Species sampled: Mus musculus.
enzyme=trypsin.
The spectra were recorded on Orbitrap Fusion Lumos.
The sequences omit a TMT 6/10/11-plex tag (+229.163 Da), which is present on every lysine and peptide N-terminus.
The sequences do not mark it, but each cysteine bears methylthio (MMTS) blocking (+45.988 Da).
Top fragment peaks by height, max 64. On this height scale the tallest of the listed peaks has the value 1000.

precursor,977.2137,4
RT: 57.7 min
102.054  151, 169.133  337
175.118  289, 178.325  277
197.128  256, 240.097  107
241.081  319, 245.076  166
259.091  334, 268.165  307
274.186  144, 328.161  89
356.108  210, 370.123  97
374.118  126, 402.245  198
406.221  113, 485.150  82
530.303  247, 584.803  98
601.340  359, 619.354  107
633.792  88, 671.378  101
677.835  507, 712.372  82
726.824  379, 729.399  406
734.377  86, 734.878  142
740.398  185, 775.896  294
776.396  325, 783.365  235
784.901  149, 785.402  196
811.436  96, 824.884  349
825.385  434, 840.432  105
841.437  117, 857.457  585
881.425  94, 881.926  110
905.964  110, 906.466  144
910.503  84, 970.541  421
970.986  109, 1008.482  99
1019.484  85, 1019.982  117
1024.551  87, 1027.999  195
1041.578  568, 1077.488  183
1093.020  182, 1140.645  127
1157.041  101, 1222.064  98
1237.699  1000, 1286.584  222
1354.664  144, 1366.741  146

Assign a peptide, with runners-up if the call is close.
- RGNNS[Phospho]AVGSNADLTIEEDEEEEPVALQQAQQVR	99%

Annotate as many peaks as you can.
y11	1237.70
y7	857.46
y9	1041.58
b12-H3PO4^2	677.84
b14-H2O^2 M+1	825.39
y8	970.54
y6	729.40
b12^2	726.82
y5	601.34
b14-H2O^2	824.88
int. PV-CO	169.13
int. EE	259.09
int. EE-H2O	241.08
int. PVA	268.17
y1	175.12
int. PV	197.13
y4	530.30
b13^2	783.37
int. EED-H2O	356.11
y3	402.25
b14-H3PO4^2 M+1	785.40
b18-H3PO4^2	1028.00
b5-H3PO4	740.40
int. ED	245.08
imm. E	102.05
b14-H3PO4^2	784.90
y12	1366.74
b12-H3PO4	1354.66
y2	274.19
b16-H3PO4^2 M+1	906.47
b13-H3PO4^2 M+1	734.88
y10	1140.65
int. EED	374.12
b15-H3PO4^2	841.44
b6-H3PO4^2	406.22
b15-NH3^2	881.93
b16-H3PO4^2	905.96
y11^2	619.35
y7-NH3	840.43
b20-H3PO4^2	1157.04
b4	671.38
b7	1008.48
b10-H3PO4^2	584.80
b6-H3PO4	811.44
b15-H2O^2	881.43
int. QQA	328.16
b10^2	633.79
y9-NH3	1024.55
b13-H3PO4^2	734.38
b7-H3PO4	910.50
y6-NH3	712.37

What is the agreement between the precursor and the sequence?
Since the calculated m/z is 977.2143, the error works out to -0.6 ppm.

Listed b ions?
b4, b7, b10, b12 and b13.